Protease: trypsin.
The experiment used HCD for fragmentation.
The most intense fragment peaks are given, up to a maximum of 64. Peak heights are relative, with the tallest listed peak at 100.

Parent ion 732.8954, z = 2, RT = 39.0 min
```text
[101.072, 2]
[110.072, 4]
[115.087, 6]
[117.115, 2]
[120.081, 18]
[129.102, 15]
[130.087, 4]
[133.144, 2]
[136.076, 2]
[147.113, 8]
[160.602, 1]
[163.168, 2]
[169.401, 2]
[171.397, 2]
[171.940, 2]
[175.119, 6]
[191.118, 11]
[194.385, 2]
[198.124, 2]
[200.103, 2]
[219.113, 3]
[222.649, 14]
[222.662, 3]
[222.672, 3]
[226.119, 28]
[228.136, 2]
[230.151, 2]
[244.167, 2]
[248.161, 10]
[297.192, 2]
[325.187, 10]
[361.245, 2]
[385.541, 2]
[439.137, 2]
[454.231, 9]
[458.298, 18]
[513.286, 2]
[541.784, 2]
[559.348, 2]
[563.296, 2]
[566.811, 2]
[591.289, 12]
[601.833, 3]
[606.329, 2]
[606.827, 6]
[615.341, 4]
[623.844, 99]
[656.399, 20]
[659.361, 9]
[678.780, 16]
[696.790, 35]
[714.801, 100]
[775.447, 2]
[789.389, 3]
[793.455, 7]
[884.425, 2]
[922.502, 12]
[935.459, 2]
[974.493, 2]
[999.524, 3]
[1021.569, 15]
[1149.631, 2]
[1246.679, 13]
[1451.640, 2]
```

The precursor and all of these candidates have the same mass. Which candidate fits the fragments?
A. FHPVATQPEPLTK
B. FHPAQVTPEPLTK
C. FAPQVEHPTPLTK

C. Totals of matched b and y ions: 5 for A, 5 for B and 14 for C.

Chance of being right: 99%
Matched peaks: 101.072 imm(Q), 110.072 imm(H), 120.081 imm(F), 129.102 y1-H2O, 130.087 y1-NH3, 147.113 y1, 191.118 a2, 198.124 internal PQ-CO, 219.113 b2, 226.119 internal PQ, 228.136 internal QV, 230.151 y2-H2O, 248.161 y2, 325.187 internal PQV, 361.245 y3, 454.231 internal PQVE, 458.298 y4, 559.348 y5, 591.289 internal PQVEH, 623.844 y11++, 656.399 y6, 659.361 y12++, 775.447 y7-H2O, 793.455 y7, 922.502 y8, 1021.569 y9, 1149.631 y10, 1246.679 y11